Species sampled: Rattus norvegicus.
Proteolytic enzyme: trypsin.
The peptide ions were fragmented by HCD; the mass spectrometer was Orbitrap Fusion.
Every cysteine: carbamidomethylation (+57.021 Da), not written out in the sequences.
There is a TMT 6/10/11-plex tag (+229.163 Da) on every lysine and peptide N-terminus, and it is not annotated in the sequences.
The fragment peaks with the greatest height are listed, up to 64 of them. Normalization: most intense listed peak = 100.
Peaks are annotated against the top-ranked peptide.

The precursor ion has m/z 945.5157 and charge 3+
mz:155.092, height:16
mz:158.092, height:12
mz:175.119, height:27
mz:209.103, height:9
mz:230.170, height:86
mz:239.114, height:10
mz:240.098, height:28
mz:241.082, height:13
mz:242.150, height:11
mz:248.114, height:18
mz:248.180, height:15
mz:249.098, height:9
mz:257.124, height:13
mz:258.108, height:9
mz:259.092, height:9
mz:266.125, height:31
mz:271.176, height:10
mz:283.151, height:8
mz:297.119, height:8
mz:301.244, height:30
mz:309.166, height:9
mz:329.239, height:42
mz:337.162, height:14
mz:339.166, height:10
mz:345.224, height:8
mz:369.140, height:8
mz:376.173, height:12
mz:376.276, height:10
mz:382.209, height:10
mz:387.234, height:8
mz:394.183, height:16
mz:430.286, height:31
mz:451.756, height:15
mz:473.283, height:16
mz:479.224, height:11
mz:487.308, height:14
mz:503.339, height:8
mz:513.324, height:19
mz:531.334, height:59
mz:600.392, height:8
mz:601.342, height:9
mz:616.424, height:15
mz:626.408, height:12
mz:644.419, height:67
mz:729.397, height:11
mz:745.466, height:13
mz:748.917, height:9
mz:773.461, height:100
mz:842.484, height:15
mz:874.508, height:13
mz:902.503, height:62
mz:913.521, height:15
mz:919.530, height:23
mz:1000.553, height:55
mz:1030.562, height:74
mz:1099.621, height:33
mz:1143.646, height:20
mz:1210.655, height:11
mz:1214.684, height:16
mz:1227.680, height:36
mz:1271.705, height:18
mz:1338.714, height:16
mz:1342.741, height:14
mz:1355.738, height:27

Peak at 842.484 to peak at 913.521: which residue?
The gap is 71.037, which matches alanine (A), residue mass 71.037.

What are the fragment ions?
mz,ion
158.092,y1-NH3
175.119,y1
209.103,int AH
230.170,intact tag
240.098,int EQ-H2O
241.082,int EE-H2O
242.150,int QL
257.124,int QQ
258.108,int EQ
259.092,int EE
266.125,int HQ
271.176,y2-NH3
301.244,a1
329.239,b1
337.162,int AHQ
345.224,y3
394.183,int HQQ
430.286,b2
473.283,y5
503.339,a3
513.324,b3-H2O
531.334,b3
601.342,y6
616.424,a4
626.408,b4-H2O
644.419,b4
729.397,y7
745.466,a5
773.461,b5
842.484,y8
874.508,a6
902.503,b6
913.521,y9
1000.553,y10
1030.562,b7
1099.621,y11
1143.646,b8
1210.655,y12-NH3
1214.684,b9
1227.680,y12
1271.705,b10
1338.714,y13-NH3
1342.741,b11
1355.738,y13

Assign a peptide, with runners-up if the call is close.
VTTLEEQLAGAHQQVSALQQGAGIR
P(correct): 99%

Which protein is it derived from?
Liprin-alpha-4 (Ppfia4, Q91Z80), residues 37 to 61.

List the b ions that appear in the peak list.
b1, b2, b3, b4, b5, b6, b7, b8, b9, b10 and b11.